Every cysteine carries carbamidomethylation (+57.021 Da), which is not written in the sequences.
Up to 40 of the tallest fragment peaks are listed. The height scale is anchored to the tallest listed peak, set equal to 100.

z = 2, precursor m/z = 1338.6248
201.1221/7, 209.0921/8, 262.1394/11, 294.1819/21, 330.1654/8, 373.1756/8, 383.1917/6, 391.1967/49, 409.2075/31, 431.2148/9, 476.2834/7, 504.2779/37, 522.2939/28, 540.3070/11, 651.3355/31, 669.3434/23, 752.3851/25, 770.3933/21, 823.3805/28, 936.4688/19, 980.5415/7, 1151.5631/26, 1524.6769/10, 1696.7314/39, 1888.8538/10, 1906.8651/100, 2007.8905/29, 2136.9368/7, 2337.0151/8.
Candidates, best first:
1. EPISLETPIGDEEDSQLGDFIEDK, probability 90%
Formula: C115H178N26O47
Calculated mass: 2675.2338 Da
Explained intensity: 82%
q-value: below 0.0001
Protein match: RNA polymerase sigma factor RpoD (rpoD, A1B9E4)
Protein positions: 554-577
Species: Paracoccus denitrificans
Measured neutral mass: 2675.235 Da
Assignments: 262.1394 (y2 +DK); 651.3355 (y5 +FIE); 823.3805 (y7 +GD); 936.4688 (y8 +L); 1151.5631 (y10 +SQ); 1524.6769 (y13 +EED); 1696.7314 (y15 +GD); 1906.8651 (y17 +PI); 2007.8905 (y18 +T); 2136.9368 (y19 +E); 2337.0151 (y21 +SL); 540.3070 (b5); 669.3434 (b6 +E); 770.3933 (b7 +T); 980.5415 (b9 +PI); 373.1756 (y3-H2O); 1888.8538 (y17-H2O); 209.0921 (b2-H2O); 409.2075 (b4-H2O); 522.2939 (b5-H2O); 752.3851 (b7-H2O); 201.1221 (internal IS); 330.1654 (internal SLE); 383.1917 (internal PIGD); 431.2148 (internal SLET)

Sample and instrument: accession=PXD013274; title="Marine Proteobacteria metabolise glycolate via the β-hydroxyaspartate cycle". Material from Paracoccus denitrificans PD1222 was analysed. Enzyme used for proteolysis: trypsin. Recorded on Q Exactive.